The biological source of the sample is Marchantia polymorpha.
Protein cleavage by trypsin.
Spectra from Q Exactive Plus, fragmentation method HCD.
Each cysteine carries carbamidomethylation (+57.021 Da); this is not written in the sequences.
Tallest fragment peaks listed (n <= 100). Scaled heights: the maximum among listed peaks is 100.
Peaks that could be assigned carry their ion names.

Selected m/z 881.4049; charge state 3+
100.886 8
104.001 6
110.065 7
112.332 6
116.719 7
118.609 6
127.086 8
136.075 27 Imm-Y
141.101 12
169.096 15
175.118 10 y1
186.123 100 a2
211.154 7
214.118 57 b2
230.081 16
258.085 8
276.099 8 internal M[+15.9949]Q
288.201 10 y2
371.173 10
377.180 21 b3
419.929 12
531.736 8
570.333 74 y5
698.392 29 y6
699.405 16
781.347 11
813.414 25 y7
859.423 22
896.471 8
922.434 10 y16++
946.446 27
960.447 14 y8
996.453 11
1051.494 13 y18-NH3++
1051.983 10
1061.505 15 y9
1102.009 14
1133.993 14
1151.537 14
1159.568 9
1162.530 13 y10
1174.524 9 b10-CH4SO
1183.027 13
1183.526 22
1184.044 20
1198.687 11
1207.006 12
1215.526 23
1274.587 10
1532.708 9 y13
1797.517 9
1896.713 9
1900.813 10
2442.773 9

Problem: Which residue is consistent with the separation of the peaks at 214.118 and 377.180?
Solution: Subtraction gives 163.062, which matches the residue mass of tyrosine (Y) (163.063).

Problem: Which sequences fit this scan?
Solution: {"NVYM[+15.9949]QFSSHQELTTM[+15.9949]DQPGQLR": "99%"}

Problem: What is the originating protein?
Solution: RRM domain-containing protein (AXG93_3040s1210, A0A176W113), residues 147 to 168 (shared; other genes: 1).

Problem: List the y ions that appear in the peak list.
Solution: y1, y2, y5, y6, y7, y8, y9, y10, y13 and y16.

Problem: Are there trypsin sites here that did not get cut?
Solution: Zero missed sites.